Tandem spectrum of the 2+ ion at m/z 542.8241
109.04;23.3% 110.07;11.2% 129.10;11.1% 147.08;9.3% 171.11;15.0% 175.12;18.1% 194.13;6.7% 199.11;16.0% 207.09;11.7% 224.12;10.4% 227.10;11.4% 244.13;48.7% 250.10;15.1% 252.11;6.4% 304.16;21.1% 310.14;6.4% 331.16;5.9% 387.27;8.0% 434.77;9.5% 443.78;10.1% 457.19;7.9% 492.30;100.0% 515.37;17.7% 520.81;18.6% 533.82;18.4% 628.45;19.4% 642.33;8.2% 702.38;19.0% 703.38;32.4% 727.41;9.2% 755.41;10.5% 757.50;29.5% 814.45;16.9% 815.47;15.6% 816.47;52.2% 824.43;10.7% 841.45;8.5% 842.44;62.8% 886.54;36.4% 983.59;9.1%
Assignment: TPEEIKLVR - almost certain, 99%
Mods: none
Elemental formula: C48H85N13O15
Intensity explained: 43%
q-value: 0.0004
From protein: Formate--tetrahydrofolate ligase (fhs, A0A1M6DXT7)
Protein positions: 414-422
Termini: one end was not made by the enzyme
Peaks accounted for: 171.11 = a2, 175.12 = y1, 199.11 = b2, 227.10 = internal-PE, 310.14 = b3-18, 387.27 = y3, 434.77 = y7-18(2+), 443.78 = y7(2+), 457.19 = b4, 492.30 = y8(2+), 515.37 = y4, 533.82 = p-18(2+), 628.45 = y5, 757.50 = y6, 886.54 = y7, 983.59 = y8

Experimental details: The sample under study is from Desulfofundulus sp. TPOSR. Experimental condition: strain: TPOSR (DSM 110707); genome: GCF_011393055.1; material: cells; time: mid-exponential phase. Cleaved with trypsin. Measured on Orbitrap Exploris 480 (HCD).